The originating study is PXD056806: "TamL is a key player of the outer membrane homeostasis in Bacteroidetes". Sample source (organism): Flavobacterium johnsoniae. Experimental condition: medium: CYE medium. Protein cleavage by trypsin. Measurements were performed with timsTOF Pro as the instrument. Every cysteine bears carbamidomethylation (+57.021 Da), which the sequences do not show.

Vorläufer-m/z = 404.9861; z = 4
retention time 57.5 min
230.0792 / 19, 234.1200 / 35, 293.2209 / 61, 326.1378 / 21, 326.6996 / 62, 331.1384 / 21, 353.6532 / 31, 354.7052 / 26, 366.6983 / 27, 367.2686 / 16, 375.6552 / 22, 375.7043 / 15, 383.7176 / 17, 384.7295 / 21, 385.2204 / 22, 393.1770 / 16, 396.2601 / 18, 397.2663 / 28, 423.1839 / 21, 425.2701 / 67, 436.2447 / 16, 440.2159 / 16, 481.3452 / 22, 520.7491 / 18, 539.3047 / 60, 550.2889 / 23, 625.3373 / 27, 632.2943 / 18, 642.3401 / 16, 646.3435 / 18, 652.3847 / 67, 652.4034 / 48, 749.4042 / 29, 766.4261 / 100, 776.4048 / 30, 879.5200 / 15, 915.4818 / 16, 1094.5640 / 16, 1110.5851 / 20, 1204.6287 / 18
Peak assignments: 425.2701 -> y3, 539.3047 -> y4, 652.3847 -> y5, 326.6996 -> y5^2+, 766.4261 -> y6, 383.7176 -> y6^2+, 879.5200 -> y7, 396.2601 -> b4, 749.4042 -> y6-NH3, 1204.6287 -> y10-NH3, 440.2159 -> int. PLND
Assignment: IKGPLNDLNLNHLR, probability 0.90
PTMs: none | Chemical formula: C71H121N23O20 | Calculated mass: 1615.9158 Da | Explained intensity: 40% | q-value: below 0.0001 | Source protein: Translocation and assembly module TamB C-terminal domain-containing protein (Fjoh_4592, A5FB26) | Location: 274-287 | Neutral mass: 1615.915 Da | Order not fixed by the main ion series: I1-P4, L5-D7, H12-R14